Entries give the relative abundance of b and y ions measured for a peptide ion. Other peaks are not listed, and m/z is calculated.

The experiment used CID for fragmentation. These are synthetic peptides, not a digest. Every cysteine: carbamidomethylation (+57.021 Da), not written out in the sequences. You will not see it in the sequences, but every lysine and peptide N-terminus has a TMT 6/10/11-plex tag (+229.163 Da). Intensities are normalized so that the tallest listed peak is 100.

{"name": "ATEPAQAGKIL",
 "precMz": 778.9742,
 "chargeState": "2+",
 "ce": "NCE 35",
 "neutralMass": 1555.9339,
 "mz": [301.207, 402.255, 513.829, 531.298, 578.350, 602.444, 628.350, 628.874, 656.885, 659.465, 699.387, 713.427, 730.502, 827.446, 858.561, 898.483, 929.598, 955.505, 1026.651, 1155.693, 1256.741],
 "intensity": [12, 14, 9, 71, 1, 4, 4, 2, 91, 18, 34, 100, 18, 15, 9, 11, 4, 3, 96, 11, 16],
 "ann": ["b1", "b2", "y8(2+)", "b3", "y9(2+)", "y3", "b4", "y10(2+)", "b9(2+)", "y4", "b5", "b10(2+)", "y5", "b6", "y6", "b7", "y7", "b8", "y8", "y9", "y10"]}

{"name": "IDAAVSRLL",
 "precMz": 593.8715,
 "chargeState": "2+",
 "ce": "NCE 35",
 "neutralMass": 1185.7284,
 "mz": [245.186, 294.197, 343.254, 401.287, 458.281, 471.782, 488.319, 528.324, 529.318, 587.388, 600.355, 658.425, 699.424, 729.462, 786.456, 844.489],
 "intensity": [2, 1, 12, 2, 100, 65, 5, 34, 15, 4, 18, 7, 33, 83, 7, 28],
 "ann": ["y2", "y5(2+)", "b1", "y3", "b2", "b7(2+)", "y4", "b8(2+)", "b3", "y5", "b4", "y6", "b5", "y7", "b6", "y8"]}

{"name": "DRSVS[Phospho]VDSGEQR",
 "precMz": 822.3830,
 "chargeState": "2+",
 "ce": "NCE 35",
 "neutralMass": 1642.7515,
 "mz": [303.178, 345.197, 346.154, 432.220, 477.236, 489.242, 501.298, 572.238, 576.274, 578.266, 588.330, 606.777, 650.288, 687.399, 691.301, 735.327, 790.369, 953.465, 957.367, 1068.492, 1143.468, 1212.546, 1299.569, 1341.589, 1469.647],
 "intensity": [17, 16, 2, 2, 1, 8, 7, 1, 100, 2, 4, 3, 7, 13, 9, 7, 41, 5, 7, 45, 8, 1, 16, 7, 5],
 "ann": ["y2", "b1", "y6(2+)", "y3", "b6(2+)", "y4", "b2", "y10(2+)", "y5", "b8(2+)", "b3", "b9(2+)", "y11(2+)", "b4", "y6", "b11(2+)", "y7", "b6", "y8", "b7", "y10", "b9", "y11", "b10", "b11"]}

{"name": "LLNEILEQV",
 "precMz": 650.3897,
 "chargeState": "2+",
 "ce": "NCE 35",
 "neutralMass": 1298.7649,
 "mz": [246.145, 343.254, 375.187, 456.338, 488.271, 570.381, 601.356, 812.508, 925.592, 957.525, 1054.635],
 "intensity": [12, 8, 8, 12, 8, 24, 100, 16, 32, 8, 24],
 "ann": ["y2", "b1", "y3", "b2", "y4", "b3", "y5", "b5", "b6", "y8", "b7"]}

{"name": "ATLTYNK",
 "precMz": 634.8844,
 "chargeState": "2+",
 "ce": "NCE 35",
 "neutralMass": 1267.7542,
 "mz": [301.207, 376.276, 377.718, 402.255, 434.260, 484.784, 490.319, 515.339, 616.387, 653.382, 754.430, 779.450, 867.514, 893.493, 968.561],
 "intensity": [35, 55, 9, 36, 4, 2, 39, 43, 100, 46, 83, 22, 44, 28, 72],
 "ann": ["b1", "y1", "y4(2+)", "b2", "y5(2+)", "y6(2+)", "y2", "b3", "b4", "y3", "y4", "b5", "y5", "b6", "y6"]}

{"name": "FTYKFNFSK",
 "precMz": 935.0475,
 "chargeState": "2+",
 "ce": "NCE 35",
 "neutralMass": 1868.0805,
 "mz": [376.276, 377.239, 463.308, 478.286, 499.807, 573.342, 610.376, 614.876, 630.363, 641.350, 696.408, 703.897, 724.419, 746.932, 747.413, 871.488, 998.608, 1145.676, 1228.745, 1259.719, 1391.809, 1406.787, 1492.856, 1493.819],
 "intensity": [29, 30, 32, 15, 3, 3, 36, 11, 12, 16, 38, 12, 59, 88, 10, 100, 72, 32, 50, 43, 30, 42, 64, 68],
 "ann": ["y1", "b1", "y2", "b2", "b4(2+)", "b5(2+)", "y3", "y6(2+)", "b6(2+)", "b3", "y7(2+)", "b7(2+)", "y4", "y8(2+)", "b8(2+)", "y5", "b4", "b5", "y6", "b6", "y7", "b7", "y8", "b8"]}